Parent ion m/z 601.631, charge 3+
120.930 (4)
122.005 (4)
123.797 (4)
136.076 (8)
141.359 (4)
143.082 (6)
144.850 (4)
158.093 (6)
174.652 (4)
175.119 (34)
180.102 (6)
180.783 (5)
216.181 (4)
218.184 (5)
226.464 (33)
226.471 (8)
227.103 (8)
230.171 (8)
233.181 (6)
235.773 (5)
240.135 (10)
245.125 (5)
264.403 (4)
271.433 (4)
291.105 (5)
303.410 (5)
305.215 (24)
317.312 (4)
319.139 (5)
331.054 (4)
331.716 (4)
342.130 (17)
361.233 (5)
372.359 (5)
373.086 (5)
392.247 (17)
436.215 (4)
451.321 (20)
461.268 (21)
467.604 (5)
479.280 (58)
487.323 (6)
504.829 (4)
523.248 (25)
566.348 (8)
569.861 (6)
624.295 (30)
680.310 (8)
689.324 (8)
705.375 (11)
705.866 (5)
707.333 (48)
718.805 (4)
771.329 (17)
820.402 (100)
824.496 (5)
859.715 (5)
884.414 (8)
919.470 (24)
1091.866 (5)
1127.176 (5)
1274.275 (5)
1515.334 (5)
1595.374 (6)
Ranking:
- [TMTpro]-SSPEDVIM[Oxidation]TSSSSR (confidence 99%)
Modifications: a TMTpro tag on the N-terminus and oxidation on M8 | Monoisotopic mass: 1801.8688 Da | Backbone bonds with an ion: 10 of 13 | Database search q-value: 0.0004 | Order taken from the database: P3-E4
Explained peaks:
158.093 → y1-NH3
175.119 → y1
227.103 → int(PE)
245.125 → y2-NH3
305.215 → intact tag
342.130 → int(PED)
392.247 → b1
436.215 → y4
461.268 → b2-H2O
479.280 → b2
523.248 → y5
624.295 → y6
705.375 → b4
707.333 → y7-CH4SO
771.329 → y7
820.402 → b5
884.414 → y8
919.470 → b6

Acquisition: Sample organism: Rattus norvegicus. The sample: material: whole brain. For digestion, trypsin was used. Fragment spectra were generated by HCD and measured on Orbitrap Fusion.